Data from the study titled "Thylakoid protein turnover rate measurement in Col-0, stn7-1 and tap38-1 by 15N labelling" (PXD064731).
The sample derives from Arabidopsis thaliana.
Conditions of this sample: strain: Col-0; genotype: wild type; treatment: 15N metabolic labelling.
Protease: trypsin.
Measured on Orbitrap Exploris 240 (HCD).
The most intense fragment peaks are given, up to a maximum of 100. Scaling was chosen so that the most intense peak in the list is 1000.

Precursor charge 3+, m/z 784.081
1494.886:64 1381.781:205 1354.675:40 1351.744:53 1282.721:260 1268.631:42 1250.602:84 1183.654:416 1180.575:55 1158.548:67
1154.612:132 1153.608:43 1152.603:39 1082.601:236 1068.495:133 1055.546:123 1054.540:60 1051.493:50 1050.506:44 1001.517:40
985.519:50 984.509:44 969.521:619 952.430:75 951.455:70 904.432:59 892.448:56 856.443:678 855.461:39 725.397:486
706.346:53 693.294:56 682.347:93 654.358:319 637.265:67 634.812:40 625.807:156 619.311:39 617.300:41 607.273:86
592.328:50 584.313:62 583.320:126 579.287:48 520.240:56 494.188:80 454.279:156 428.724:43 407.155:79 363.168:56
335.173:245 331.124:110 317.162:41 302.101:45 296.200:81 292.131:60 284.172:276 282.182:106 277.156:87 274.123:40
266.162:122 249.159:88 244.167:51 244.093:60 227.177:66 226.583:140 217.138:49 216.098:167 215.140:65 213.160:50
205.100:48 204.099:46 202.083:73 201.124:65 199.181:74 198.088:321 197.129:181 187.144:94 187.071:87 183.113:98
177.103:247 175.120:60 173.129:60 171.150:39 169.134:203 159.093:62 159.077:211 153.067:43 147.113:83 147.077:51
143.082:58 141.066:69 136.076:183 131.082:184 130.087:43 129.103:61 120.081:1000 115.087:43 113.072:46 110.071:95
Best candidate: ASGFSNEYIVVTILMAAEGIHK
Probability: 99%
Modified residues: none | Matched intensity: 76% | Backbone bonds with an ion: 17 of 21 | Neutral mass: 2349.221 Da | Stretches of unproven order: A1-S2, S5-E7, G19-I20
Peak annotations: H immonium 110.07, internal-AA-28 115.09, F immonium 120.08, y1-18 129.10, y1-17 130.09, a2 131.08, Y immonium 136.08, b2-18 141.07, internal-AA 143.08, y1 147.11, b2 159.08, internal-VT-28 173.13, internal-GF-28 177.10, internal-VT-18 183.11, internal-EG 187.07, internal-TI-28 187.14, internal-TI-18 197.13, b3-18 198.09, internal-IL-28 199.18, internal-VT 201.12, internal-SN 202.08, internal-GF 205.10, internal-IV 213.16, internal-TI 215.14, b3 216.10, internal-IL 227.18, internal-NE 244.09, internal-YI-28 249.16, y2-18 266.16, internal-MAA 274.12, internal-YI 277.16, y2 284.17, internal-SGF 292.13, internal-SNE 331.12, a4 335.17, b4 363.17, internal-NEY 407.16, y8^2 428.72, y4 454.28, internal-SNEY 494.19, internal-NEYI 520.24, y5 583.32, y11^2 592.33, y6 654.36, b7 693.29, y7 725.40, y8 856.44, y9 969.52, y18-18^2 985.52, b10 1068.50, y10 1082.60, y11 1183.65, b12-18 1250.60, b12 1268.63, y12 1282.72, y13 1381.78, y14 1494.89